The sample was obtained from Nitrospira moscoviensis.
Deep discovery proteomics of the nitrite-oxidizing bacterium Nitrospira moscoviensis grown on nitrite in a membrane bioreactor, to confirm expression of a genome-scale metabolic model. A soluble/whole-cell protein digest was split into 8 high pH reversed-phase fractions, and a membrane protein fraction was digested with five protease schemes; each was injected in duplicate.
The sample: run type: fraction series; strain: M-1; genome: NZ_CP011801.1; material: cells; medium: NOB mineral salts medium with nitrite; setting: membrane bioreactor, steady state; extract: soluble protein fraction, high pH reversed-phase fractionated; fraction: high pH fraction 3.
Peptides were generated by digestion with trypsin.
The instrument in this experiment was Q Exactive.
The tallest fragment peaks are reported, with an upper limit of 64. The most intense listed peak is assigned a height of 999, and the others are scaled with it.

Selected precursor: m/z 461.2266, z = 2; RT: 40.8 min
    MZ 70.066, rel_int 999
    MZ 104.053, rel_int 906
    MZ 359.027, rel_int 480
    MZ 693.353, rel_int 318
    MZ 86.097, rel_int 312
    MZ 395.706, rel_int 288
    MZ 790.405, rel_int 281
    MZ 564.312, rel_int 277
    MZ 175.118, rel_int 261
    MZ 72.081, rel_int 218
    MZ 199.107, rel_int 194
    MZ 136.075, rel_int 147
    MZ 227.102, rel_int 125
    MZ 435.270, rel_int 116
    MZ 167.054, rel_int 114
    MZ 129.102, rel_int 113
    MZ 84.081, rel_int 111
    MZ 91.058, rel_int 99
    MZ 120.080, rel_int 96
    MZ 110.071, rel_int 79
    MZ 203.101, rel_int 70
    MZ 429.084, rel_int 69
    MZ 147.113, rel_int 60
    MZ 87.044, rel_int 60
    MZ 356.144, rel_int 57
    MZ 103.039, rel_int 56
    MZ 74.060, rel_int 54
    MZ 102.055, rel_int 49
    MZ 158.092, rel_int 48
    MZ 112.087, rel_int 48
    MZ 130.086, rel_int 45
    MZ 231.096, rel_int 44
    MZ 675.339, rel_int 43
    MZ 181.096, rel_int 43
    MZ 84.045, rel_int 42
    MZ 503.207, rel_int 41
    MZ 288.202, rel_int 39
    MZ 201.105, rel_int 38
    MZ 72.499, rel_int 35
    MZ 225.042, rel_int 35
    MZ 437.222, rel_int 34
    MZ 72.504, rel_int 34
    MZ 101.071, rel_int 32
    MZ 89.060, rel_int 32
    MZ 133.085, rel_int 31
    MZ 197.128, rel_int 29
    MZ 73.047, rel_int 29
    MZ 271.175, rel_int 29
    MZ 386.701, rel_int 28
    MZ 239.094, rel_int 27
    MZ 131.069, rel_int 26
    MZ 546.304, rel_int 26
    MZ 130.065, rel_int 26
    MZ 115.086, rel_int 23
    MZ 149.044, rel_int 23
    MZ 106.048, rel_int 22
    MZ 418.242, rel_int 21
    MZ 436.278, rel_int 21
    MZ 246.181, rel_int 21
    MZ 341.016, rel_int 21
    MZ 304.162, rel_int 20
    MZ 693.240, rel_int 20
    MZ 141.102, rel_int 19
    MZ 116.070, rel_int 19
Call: MPEEFIR
Confidence: 0.99
Alternative assignments: nothing close
Modifications: none
Molecular formula: C41H64N10O12S
Monoisotopic mass: 920.4426 Da
Backbone bonds with an ion: 6 of 6
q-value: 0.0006
Protein's organism: Nitrospira moscoviensis
Neutral mass: 920.439 Da
Assigned peaks: {"70.07": "imm(P)", "84.05": "imm(E-18)", "86.10": "imm(L/I)", "102.06": "imm(E)", "104.05": "imm(M)", "112.09": "imm(R-17)", "120.08": "imm(F)", "158.09": "y1-17", "175.12": "y1", "199.11": "internal PE-28", "201.11": "a2", "227.10": "internal PE", "271.18": "y2-17", "288.20": "y2", "356.14": "internal PEE", "386.70": "y6-18^2+", "395.71": "y6^2+", "418.24": "y3-17", "435.27": "y3", "546.30": "y4-18", "564.31": "y4", "675.34": "y5-18", "693.35": "y5", "790.41": "y6"}